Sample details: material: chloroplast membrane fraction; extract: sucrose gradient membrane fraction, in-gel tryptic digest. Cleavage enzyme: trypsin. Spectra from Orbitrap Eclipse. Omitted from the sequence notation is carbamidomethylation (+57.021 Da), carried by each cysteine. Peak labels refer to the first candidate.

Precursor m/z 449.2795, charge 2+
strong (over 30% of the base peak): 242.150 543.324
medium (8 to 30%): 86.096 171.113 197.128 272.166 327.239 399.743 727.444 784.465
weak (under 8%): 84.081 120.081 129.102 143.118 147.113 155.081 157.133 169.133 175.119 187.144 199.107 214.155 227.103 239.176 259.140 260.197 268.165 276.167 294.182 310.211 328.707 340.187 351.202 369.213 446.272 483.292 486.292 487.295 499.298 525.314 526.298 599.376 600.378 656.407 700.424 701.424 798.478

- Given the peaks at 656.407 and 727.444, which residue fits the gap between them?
  The observed gap, 71.037, agrees with the residue mass of alanine (A), 71.037.

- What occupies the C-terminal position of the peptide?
  The residue is arginine (R).

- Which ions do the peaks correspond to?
  175.119 y1, 276.167 y2, 446.272 y4, 543.324 y5, 272.166 y5^2, 656.407 y6, 328.707 y6^2, 727.444 y7, 784.465 y8, 171.113 b2, 242.150 b3, 259.140 y2-NH3, 525.314 y5-H2O, 526.298 y5-NH3, 143.118 a2, 214.155 a3, 155.081 PG internal, 268.165 LPG internal, 369.213 PGLT internal, 86.096 immonium L/I

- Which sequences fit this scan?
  {"LGALPGLTR": "99%"}

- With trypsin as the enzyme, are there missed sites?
  There are none.

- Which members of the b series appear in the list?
  b2 and b3.

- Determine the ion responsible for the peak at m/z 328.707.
  m/z 328.707 is due to y6^2, that is, the last 6 residues (LPGLTR), charge 2+.